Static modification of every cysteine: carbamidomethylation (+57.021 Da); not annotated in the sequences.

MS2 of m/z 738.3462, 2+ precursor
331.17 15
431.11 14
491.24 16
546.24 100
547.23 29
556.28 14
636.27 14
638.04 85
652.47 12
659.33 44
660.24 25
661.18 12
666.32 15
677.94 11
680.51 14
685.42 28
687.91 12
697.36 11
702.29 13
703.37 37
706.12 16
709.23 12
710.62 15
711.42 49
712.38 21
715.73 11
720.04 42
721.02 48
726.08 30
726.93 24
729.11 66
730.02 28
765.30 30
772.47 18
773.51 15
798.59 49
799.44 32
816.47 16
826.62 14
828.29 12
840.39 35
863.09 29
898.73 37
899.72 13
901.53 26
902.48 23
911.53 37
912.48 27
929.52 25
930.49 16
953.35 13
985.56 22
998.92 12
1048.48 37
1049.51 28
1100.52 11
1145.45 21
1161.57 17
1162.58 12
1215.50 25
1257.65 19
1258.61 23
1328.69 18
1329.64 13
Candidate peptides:
1. FLDFLEGYCPSK: 99%
Modifications: only the fixed ones | Error: -1.6 ppm | Residues whose order the peaks leave open: G7-Y8, P10-K12
Identified fragments:
ion	m/z
precursor-18^2	729.11
y6	711.42
y7	840.39
b6	765.30
y10	1215.50
b8	985.56
y6 isotope	712.38
b9	1145.45
y11	1328.69
y4	491.24
y3	331.17
b5	636.27
y8	953.35
y9	1100.52

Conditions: Cleavage enzyme: trypsin. Fragmentation: CID. Fragment tolerance: 0.5 m/z.